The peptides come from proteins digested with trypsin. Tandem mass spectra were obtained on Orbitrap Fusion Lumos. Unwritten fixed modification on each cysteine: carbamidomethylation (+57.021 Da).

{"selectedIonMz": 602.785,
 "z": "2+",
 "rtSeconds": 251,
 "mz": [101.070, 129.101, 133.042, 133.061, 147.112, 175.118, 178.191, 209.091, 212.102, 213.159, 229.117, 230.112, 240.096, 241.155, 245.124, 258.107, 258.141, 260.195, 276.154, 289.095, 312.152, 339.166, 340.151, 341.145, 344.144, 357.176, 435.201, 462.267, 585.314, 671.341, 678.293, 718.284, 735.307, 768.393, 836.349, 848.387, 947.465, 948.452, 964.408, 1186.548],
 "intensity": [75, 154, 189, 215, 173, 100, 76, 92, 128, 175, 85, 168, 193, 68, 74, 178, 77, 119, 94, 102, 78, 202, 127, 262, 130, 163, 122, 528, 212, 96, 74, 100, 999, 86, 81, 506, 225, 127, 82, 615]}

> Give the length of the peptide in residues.
Number of residues: 10.

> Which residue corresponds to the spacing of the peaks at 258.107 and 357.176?
Peak-to-peak difference 99.069; matches valine (V), residue mass 99.068.

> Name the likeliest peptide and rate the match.
QEVIGNECQK
Reliability: 0.99
Alternative assignments: n/a

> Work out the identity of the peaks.
m/z 101.070: a1
m/z 129.101: y1-H2O
m/z 133.042: C(cam) immonium
m/z 147.112: y1
m/z 213.159: int(VI)
m/z 229.117: int(EV)
m/z 230.112: a2
m/z 240.096: b2-H2O
m/z 258.107: b2
m/z 258.141: y2-NH3
m/z 289.095: int(CQ)
m/z 339.166: b3-H2O
m/z 340.151: b3-NH3
m/z 357.176: b3
m/z 435.201: y3
m/z 678.293: y5
m/z 718.284: y6-NH3
m/z 735.307: y6
m/z 848.387: y7
m/z 947.465: y8

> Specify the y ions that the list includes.
y1, y3, y5, y6, y7 and y8.

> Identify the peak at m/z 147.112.
The annotation at m/z 147.112 is y1, which stands for the last residue (K), charge 1+.